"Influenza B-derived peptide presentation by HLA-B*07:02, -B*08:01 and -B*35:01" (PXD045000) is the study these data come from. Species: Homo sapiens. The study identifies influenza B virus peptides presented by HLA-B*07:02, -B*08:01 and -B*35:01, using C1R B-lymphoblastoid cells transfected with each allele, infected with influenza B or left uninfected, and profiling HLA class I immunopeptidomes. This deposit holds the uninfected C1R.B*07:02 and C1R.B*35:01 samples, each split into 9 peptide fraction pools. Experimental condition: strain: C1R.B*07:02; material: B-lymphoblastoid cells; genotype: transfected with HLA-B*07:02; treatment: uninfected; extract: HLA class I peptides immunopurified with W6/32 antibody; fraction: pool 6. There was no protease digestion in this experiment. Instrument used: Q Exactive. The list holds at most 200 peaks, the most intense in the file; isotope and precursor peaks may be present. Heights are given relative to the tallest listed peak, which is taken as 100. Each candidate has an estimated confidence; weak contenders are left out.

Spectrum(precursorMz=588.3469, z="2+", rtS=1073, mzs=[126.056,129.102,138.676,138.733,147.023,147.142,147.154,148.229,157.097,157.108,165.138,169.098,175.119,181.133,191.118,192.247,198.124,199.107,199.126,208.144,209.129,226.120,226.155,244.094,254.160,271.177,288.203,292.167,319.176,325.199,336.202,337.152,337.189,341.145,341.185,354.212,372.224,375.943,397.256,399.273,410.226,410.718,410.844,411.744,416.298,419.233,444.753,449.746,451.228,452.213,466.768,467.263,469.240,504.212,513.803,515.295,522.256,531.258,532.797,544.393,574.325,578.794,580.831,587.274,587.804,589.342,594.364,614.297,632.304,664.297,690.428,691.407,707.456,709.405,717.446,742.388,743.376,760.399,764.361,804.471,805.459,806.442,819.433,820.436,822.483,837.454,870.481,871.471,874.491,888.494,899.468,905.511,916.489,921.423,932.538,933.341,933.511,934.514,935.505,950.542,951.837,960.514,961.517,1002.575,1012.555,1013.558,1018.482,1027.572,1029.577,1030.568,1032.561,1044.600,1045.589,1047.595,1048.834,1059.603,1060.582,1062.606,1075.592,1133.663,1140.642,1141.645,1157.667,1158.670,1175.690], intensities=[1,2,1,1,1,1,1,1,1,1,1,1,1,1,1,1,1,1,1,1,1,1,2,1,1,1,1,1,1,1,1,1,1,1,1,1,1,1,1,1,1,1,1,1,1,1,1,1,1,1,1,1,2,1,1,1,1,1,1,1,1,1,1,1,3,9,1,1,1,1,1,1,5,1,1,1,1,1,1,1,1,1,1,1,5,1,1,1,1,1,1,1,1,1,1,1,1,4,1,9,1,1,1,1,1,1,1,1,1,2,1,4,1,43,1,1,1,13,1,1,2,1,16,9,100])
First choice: KPQDYKKRL
Probability correct: 99%
Elemental formula: C53H90N16O14
Precursor mass error: -2.5 ppm
Backbone bonds with an ion: 8 of 8
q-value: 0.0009
Protein's organism: Homo sapiens
Neutral mass: 1174.679 Da
Fragment matches: 1175.690 [precursor]; 1047.595 [y8]; 950.542 [y7]; 822.483 [y6]; 707.456 [y5]; 1044.600 [b8]; 1030.568 [y8-NH3]; 226.155 [b2]; 469.240 [b4]; 933.511 [y7-NH3]; 467.263 [y7-NH3^2]; 336.202 [b3-H2O]; 544.393 [y4]; 1027.572 [b8-NH3]; 416.298 [y3]; 466.768 [y7-H2O^2]; 226.120 [b4-H2O^2]; 888.494 [b7]; 354.212 [b3]; 341.145 [internal PQD]; 288.203 [y2]; 760.399 [b6]; 632.304 [b5]; 209.129 [b2-NH3]; 452.213 [b4-NH3]; 805.459 [y6-NH3]; 208.144 [b2-H2O]; 515.295 [y8-H2O^2]; 451.228 [b4-H2O]; 932.538 [y7-H2O]; 504.212 [internal PQDY]; 690.428 [y5-NH3]; 1029.577 [y8-H2O]; 804.471 [y6-H2O]; 742.388 [b6-H2O]; 870.481 [b7-H2O]; 337.189 [b3-NH3]; 743.376 [b6-NH3]; 411.744 [y6^2]; 871.471 [b7-NH3]; 444.753 [b7^2]; 614.297 [b5-H2O]; 271.177 [y2-NH3]; 399.273 [y3-NH3]